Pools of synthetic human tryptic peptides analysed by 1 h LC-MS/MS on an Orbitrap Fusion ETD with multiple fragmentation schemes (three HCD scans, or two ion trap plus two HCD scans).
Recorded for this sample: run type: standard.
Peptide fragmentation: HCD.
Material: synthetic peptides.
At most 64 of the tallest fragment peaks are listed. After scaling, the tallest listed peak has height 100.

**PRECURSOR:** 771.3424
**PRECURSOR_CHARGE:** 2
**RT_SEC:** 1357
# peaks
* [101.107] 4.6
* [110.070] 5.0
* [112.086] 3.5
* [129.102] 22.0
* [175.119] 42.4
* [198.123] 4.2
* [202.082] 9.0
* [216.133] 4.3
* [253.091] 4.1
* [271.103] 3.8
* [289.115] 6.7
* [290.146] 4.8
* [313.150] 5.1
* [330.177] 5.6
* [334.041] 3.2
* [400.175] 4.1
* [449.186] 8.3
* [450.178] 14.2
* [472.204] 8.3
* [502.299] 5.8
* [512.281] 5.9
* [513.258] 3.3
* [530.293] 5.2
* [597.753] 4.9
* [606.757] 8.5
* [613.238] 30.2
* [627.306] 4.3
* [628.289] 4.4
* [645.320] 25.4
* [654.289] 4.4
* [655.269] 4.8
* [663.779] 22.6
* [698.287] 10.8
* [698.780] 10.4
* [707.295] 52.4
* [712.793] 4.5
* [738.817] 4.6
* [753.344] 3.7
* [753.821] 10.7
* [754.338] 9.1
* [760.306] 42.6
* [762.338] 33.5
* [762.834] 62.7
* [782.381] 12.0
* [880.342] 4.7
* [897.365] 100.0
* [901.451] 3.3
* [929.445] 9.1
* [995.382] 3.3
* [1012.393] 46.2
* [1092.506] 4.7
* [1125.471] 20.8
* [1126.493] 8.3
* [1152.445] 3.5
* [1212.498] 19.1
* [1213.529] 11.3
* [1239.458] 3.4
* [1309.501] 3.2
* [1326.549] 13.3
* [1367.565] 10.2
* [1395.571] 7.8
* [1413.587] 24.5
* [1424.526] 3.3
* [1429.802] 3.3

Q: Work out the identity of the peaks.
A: 175.119 [y1 +R]; 290.146 [y2 +D]; 450.178 [y3 +C(+57.02)]; 613.238 [y4 +Y]; 760.306 [y5 +F]; 897.365 [y6 +H]; 449.186 [y6++]; 1012.393 [y7 +D]; 1125.471 [y8 +L]; 1212.498 [y9 +S]; 606.757 [y9++]; 1326.549 [y10 +N]; 663.779 [y10++]; 1413.587 [y11 +S]; 707.295 [y11++]; 216.133 [b2 +KS]; 330.177 [b3 +N]; 530.293 [b5 +SL]; 645.320 [b6 +D]; 782.381 [b7 +H]; 929.445 [b8 +F]; 1092.506 [b9 +Y]; 1367.565 [b11 +C(+57.02)D]; 880.342 [y6-NH3]; 597.753 [y9-H2O++]; 655.269 [y10-NH3++]; 1395.571 [y11-H2O]; 698.287 [y11-H2O++]; 698.780 [y11-NH3++]; 198.123 [b2-H2O]; 313.150 [b3-NH3]; 512.281 [b5-H2O]; 627.306 [b6-H2O]; 628.289 [b6-NH3]; 101.107 [a1]; 502.299 [a5]; 901.451 [a8]; 762.338 [prec-H2O++]; 762.834 [prec-NH3++]; 202.082 [internal SN]; 253.091 [internal DH]; 271.103 [internal SNS-H2O]; 289.115 [internal SNS]; 110.070 [imm. H]; 112.086 [imm. R-NH3]

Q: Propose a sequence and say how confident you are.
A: KSNSLDHFYC(+57.02)DR (prob. 99%)